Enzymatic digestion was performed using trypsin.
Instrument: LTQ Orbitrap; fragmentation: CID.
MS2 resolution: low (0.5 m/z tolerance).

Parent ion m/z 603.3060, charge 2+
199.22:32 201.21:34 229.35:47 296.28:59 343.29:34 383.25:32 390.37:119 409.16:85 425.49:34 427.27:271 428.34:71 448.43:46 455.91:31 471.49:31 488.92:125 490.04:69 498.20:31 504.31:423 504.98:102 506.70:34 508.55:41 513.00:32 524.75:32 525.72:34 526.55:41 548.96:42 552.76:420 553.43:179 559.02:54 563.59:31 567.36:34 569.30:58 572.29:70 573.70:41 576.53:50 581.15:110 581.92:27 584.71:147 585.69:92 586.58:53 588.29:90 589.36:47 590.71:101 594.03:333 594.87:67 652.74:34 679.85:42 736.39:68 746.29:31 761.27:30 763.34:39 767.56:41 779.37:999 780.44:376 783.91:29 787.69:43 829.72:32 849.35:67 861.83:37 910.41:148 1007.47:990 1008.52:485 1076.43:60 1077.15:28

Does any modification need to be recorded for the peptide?
No.

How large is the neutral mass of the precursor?
Subtract 1.00728 from the m/z and multiply the result by 2: 1204.597 Da.

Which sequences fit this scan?
1) TPPMPLGSSYR (prob. 0.99)

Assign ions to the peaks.
199.22 (b2); 296.28 (b3); 390.37 (y7++); 409.16 (b4-H2O); 427.27 (b4); 428.34 (b4 13C); 504.31 (y9++); 552.76 (y10++); 569.30 (y5); 594.03 (precursor-H2O++); 761.27 (y7-H2O); 763.34 (b8-H2O); 779.37 (y7); 780.44 (y7 13C); 910.41 (y8); 1007.47 (y9); 1008.52 (y9 13C)

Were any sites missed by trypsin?
There are none.